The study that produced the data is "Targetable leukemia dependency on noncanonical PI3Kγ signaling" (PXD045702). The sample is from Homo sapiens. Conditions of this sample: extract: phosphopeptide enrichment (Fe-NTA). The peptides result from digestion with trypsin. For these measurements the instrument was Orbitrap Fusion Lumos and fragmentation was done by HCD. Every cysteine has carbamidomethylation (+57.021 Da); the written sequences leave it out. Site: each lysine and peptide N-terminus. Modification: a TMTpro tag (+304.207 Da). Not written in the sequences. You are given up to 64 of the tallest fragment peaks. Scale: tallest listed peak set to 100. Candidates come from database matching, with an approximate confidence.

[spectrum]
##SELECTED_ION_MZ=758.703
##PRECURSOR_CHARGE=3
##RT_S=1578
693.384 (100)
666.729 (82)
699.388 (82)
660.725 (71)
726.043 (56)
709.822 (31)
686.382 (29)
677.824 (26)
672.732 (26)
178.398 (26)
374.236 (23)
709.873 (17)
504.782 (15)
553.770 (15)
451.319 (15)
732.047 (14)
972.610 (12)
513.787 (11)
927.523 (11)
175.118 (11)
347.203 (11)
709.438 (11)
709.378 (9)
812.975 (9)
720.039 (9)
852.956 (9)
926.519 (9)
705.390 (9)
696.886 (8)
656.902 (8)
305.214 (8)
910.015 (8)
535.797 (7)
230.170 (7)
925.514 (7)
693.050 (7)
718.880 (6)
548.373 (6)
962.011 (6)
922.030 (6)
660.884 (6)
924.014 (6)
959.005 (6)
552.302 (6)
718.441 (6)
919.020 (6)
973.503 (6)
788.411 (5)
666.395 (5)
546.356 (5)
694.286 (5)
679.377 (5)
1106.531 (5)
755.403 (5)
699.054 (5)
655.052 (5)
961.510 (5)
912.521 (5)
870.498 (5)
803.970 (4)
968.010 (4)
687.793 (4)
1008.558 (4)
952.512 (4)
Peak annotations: 175.118 y1 +R, 347.203 y3 +AT, 686.382 y6 +PLE, 1106.531 y9 +PRS(ph), 553.770 y9++, 755.403 y7-H3PO4, 1008.558 y9-H3PO4, 504.782 y9-H3PO4++, 852.956 y12-H3PO4++, 535.797 b4-H3PO4++, 726.043 parent-H3PO4+++, 305.214 whole tag
Potential peptides:
1. S(ph)PKS(ph)PRS(ph)PLEATR | very likely, 90%
Mods: phosphorylation on S1, phosphorylation on S4 and phosphorylation on S7; Intensity explained: 18%; Backbone bonds with an ion: 4 of 12; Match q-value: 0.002; Protein match: Zinc finger protein 592 (ZNF592, Q92610); Precursor neutral mass: 2273.087 Da; Residues the ladder does not order: S1-S4, P5-S7, P8-E10, A11-T12